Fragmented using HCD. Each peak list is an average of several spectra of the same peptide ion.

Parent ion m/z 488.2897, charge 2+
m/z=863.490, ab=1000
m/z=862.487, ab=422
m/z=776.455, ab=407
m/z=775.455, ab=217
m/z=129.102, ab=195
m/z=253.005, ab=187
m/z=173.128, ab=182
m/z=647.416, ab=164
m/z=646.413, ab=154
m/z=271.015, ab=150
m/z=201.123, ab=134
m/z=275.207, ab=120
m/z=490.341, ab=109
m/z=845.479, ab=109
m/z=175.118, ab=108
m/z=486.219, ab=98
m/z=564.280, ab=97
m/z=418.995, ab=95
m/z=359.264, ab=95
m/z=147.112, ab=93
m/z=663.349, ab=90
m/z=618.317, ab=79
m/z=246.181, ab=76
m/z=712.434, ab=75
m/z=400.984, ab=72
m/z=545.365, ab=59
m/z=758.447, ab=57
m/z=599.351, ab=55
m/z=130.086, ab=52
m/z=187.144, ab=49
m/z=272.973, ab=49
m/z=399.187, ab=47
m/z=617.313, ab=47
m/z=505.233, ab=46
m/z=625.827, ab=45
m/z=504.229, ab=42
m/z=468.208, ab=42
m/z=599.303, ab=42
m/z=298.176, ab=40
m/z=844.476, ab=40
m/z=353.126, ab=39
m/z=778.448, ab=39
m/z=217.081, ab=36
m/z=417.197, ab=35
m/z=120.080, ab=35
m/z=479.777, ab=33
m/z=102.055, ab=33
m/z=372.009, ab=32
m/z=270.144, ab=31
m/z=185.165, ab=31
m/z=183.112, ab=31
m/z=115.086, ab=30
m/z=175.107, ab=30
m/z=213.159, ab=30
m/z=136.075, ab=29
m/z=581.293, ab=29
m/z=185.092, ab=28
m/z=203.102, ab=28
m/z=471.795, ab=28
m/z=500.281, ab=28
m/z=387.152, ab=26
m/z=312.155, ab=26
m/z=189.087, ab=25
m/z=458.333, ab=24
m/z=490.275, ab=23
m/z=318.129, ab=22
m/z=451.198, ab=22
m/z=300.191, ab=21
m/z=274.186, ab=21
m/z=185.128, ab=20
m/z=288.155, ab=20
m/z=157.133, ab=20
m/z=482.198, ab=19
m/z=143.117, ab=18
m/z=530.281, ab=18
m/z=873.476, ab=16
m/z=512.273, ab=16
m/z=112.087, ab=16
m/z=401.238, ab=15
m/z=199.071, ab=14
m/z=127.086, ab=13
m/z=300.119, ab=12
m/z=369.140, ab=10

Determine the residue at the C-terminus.
Lysine (K)

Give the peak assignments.
- 862.487: y8
- 775.455: y7
- 129.102: y1-H2O
- 173.128: a2
- 646.413: y6
- 201.123: b2
- 359.264: y3
- 147.112: y1
- 246.181: y2
- 545.365: y5
- 130.086: y1-NH3
- 617.313: b6
- 599.303: b6-H2O
- 844.476: y8-H2O
- 417.197: internal ETSV
- 479.777: prec-NH3 2+
- 102.055: imm. E
- 270.144: internal TSV-H2O
- 183.112: b2-H2O
- 312.155: b3-H2O
- 458.333: y4
- 318.129: internal SET
- 300.191: internal SVI
- 288.155: internal TSV
- 401.238: internal TSVI
- 300.119: internal SET-H2O

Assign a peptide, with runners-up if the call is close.
ISETSVIVK (confidence 99%)

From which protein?
Keratin, type II cuticular Hb2 (KRT82, Q9NSB4), residues 268 to 276; it is shared, with other genes numbering 1.

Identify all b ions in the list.
b2 and b6.

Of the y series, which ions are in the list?
y1, y2, y3, y4, y5, y6, y7 and y8.

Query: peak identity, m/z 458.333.
Peak at m/z 458.333, assigned y4: the last 4 residues (VIVK), charge 1+.